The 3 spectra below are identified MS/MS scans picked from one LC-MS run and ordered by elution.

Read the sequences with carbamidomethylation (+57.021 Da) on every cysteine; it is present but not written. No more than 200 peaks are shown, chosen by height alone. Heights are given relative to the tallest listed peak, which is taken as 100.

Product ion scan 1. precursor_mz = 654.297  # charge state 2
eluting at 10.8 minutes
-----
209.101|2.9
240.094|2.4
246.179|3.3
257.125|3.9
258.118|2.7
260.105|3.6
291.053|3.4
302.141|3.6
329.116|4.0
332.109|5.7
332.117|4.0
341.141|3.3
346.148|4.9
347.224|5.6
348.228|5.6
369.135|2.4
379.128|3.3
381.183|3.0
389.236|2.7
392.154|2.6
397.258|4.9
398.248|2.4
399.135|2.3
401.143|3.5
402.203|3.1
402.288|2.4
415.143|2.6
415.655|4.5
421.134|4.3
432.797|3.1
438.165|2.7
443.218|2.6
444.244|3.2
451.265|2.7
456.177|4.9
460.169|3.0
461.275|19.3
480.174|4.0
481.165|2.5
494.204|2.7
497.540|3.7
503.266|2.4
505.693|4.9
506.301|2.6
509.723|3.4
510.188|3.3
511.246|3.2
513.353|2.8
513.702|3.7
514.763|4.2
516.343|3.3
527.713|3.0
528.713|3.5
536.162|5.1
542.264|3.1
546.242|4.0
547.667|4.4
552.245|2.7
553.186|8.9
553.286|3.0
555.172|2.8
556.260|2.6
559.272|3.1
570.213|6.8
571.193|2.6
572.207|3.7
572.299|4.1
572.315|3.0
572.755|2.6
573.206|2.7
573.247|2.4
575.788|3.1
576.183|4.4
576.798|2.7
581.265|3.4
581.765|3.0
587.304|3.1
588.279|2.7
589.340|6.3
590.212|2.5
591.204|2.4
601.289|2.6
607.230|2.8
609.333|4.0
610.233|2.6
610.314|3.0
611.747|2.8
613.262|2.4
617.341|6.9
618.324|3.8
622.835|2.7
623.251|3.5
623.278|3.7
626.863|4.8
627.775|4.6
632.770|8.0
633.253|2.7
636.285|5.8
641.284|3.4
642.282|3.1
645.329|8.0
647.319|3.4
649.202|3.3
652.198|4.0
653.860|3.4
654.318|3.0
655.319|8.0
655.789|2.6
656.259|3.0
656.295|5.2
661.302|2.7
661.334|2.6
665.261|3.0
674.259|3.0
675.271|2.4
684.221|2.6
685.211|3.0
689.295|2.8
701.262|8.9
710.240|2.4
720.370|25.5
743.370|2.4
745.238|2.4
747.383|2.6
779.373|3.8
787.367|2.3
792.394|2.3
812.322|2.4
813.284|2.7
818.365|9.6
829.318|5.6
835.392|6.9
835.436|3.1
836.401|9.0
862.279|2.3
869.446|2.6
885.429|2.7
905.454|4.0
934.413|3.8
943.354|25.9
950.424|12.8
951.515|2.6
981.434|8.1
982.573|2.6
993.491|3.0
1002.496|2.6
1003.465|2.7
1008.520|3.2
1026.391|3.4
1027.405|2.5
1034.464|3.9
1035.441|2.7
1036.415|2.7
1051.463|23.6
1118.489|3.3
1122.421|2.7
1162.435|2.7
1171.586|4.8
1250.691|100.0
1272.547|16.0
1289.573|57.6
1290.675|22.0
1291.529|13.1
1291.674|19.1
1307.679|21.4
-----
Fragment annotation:
ion	m/z
y2 +VK	246.179
y3 +T	347.224
y4 +N	461.275
y5 +Q	589.340
y6 +M	720.370
y7 +D	835.392
y8 +D	950.424
y9 +T	1051.463
b2 +QQ	257.125
y4-17	444.244
y5-17	572.299
y7-17	818.365
y9-17	1034.464
y10-18^2	581.265
b2-17	240.094
b3-17	341.141
b4-17	456.177
b5-18	570.213
b5-17	571.193
b6-18	701.262
b7-18	829.318
b8-18	943.354
TDD internal	332.109
QTDD internal	460.169
y10-18^2 isotope	581.765
Candidate sequences: {"QQTDDMQNTVK": 0.99}
Chemical formula: C51H86N16O22S
Order not shown by the fragments: V10-K11

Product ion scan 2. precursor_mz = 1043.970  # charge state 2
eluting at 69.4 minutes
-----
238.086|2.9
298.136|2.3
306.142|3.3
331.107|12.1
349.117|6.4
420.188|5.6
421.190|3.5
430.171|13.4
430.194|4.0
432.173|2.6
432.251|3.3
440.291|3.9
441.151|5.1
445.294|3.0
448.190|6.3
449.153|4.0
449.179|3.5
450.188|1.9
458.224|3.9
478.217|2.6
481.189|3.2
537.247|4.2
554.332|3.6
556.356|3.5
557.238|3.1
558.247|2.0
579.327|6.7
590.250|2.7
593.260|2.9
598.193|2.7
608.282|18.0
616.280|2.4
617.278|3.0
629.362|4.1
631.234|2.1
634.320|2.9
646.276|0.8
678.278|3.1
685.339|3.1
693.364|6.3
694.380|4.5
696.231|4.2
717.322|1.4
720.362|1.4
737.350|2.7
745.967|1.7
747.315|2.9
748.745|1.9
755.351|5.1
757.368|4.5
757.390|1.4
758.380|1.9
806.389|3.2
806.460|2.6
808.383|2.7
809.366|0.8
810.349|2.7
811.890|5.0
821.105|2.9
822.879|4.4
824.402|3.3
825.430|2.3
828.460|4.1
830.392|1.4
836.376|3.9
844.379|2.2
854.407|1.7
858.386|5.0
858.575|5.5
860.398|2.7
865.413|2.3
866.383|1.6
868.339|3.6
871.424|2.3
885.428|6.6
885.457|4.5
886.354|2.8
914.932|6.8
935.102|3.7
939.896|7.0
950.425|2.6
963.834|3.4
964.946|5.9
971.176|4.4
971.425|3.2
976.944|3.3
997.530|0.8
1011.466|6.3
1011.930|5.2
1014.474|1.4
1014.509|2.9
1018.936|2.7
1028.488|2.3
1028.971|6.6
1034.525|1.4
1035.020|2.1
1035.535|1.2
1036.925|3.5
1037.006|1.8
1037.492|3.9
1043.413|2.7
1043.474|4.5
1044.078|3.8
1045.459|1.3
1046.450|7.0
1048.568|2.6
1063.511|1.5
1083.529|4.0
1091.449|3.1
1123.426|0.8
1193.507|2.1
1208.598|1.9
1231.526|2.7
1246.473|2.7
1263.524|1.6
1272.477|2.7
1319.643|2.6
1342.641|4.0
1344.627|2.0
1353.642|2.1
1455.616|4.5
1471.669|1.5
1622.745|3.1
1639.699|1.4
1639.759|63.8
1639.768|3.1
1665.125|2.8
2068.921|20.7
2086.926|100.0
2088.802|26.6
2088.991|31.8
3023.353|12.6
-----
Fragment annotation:
ion	m/z
y4	432.251
y5 +F	579.327
y6 +N	693.364
y7 +M	824.402
y10 +STA	1083.529
y12 +CV	1342.641
y13 +E	1471.669
y15 +PA	1639.759
b3 +SCT	349.117
b4 +V	448.190
b6 +PA	616.280
b10	1091.449
b12 +TA	1263.524
y7-18	806.389
y15-17	1622.745
b3-18	331.107
b4-18	430.171
parent	2086.926
PAECV internal	557.238
PAECV internal isotope	558.247
Candidate sequences: {"SCTVPAECVSTAMNFGISR": 0.99}
Chemical formula: C85H139N25O30S3
Order not shown by the fragments: S1-T3, P5-A6, C8-V9, T11-A12, G16-R19

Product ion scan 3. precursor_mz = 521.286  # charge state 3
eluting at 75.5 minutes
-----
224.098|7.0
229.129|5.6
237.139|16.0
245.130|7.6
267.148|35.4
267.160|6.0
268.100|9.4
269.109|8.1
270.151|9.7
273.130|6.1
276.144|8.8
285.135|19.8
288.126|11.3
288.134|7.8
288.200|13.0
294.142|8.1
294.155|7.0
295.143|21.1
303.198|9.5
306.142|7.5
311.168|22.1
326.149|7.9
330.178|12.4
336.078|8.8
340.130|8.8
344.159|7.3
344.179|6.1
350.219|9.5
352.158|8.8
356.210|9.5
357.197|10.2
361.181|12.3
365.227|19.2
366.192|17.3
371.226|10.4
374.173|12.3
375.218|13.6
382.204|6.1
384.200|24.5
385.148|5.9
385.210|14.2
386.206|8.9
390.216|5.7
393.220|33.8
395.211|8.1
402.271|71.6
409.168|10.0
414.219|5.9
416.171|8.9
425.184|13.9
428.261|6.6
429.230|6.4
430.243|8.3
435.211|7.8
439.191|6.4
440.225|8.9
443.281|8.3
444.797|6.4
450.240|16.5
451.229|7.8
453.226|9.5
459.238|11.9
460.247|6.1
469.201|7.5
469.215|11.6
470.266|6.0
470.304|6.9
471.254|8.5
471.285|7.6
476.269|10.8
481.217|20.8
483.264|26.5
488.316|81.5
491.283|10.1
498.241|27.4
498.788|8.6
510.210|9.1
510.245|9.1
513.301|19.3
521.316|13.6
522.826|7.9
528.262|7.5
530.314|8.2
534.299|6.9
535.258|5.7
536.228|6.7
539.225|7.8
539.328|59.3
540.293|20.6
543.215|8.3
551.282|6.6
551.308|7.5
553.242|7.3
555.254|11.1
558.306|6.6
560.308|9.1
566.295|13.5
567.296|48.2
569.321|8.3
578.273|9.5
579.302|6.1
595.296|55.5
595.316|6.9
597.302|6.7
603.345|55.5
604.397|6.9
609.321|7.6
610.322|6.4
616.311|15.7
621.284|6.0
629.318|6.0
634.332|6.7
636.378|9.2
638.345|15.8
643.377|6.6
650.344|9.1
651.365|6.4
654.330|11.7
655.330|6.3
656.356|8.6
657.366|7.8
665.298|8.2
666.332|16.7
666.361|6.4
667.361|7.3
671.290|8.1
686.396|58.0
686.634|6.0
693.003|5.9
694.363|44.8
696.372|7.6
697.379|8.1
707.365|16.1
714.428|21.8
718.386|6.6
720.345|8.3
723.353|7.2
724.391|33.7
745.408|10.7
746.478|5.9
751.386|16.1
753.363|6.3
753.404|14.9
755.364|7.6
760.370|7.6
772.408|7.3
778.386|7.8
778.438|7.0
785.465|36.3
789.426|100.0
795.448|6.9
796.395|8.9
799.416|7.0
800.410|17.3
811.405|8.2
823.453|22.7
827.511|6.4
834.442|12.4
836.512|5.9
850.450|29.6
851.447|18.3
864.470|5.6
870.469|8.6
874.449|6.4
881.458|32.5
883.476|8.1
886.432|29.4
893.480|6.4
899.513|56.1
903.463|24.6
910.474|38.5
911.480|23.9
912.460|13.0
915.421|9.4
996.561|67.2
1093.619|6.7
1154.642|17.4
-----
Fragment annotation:
ion	m/z
y3 +GVK	303.198
y4 +V	402.271
y5 +H	539.328
y6 +F	686.396
y7 +V	785.465
y8 +N	899.513
y9 +P	996.561
y9^2	498.788
y10^2 +A	534.299
b2 +FF	295.143
b5 +ISA	566.295
b3-18	390.216
b7-17	760.370
a2	267.148
HVG internal	294.155
PNV internal	311.168
APNV internal	382.204
VFH internal	384.200
NVFH internal	498.241
PNVFH internal	595.296
PNVFHV internal	694.363
Candidate sequences: {"FFISAPNVFHVGVK": 0.99}
Chemical formula: C77H112N18O17
Order not shown by the fragments: I3-S4, G12-K14

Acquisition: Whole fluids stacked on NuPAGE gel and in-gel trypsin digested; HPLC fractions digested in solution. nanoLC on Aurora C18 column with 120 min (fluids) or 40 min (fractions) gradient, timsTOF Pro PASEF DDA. enzyme=trypsin. Spectra were acquired on timsTOF Pro.